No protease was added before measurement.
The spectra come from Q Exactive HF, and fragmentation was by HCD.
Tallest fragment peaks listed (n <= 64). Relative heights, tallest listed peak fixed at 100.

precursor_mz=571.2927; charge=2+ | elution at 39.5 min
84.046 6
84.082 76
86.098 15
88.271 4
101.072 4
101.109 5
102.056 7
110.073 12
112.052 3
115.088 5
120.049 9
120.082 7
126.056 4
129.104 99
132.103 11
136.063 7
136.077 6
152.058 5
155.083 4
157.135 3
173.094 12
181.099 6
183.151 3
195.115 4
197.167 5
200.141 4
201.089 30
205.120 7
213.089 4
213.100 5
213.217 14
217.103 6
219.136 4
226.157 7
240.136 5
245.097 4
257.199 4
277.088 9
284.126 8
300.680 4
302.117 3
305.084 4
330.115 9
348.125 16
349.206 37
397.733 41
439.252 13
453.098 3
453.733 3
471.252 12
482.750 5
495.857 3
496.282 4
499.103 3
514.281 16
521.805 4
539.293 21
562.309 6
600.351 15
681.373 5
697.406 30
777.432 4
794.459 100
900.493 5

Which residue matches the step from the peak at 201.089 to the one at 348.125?
The spacing comes out at 147.036. That corresponds to methionine (M) with oxidation, residue mass 147.035.

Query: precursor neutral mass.
The m/z less the proton mass (1.00728), all multiplied by 2, is 1140.571 Da.

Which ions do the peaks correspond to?
132.103 (y1 +L), 600.351 (y5), 300.680 (y5²⁺), 697.406 (y6 +P), 349.206 (y6²⁺), 794.459 (y7 +P), 397.733 (y7²⁺), 471.252 (y8²⁺ +M(+15.99)), 201.089 (b2 +AE), 348.125 (b3 +M(+15.99)), 777.432 (y7-NH3), 439.252 (y8-CH4SO²⁺), 284.126 (b3-CH4SO), 330.115 (b3-H2O), 173.094 (a2), 539.293 (precursor-CH4SO²⁺), 195.115 (internal PP), 217.103 (internal M(+15.99)P-CO), 245.097 (internal M(+15.99)P), 277.088 (internal EM(+15.99)), 84.046 (E-H2O immonium), 86.098 (L/I immonium), 101.072 (Q immonium), 102.056 (E immonium)

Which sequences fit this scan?
1. AEM(+15.99)PPPQSRL (very high)

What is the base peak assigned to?
The signal at m/z 794.459 is annotated y7: the last 7 residues (PPPQSRL), charge 1+.

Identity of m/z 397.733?
The ion at m/z 397.733 is y7²⁺, corresponding to the last 7 residues (PPPQSRL), charge 2+.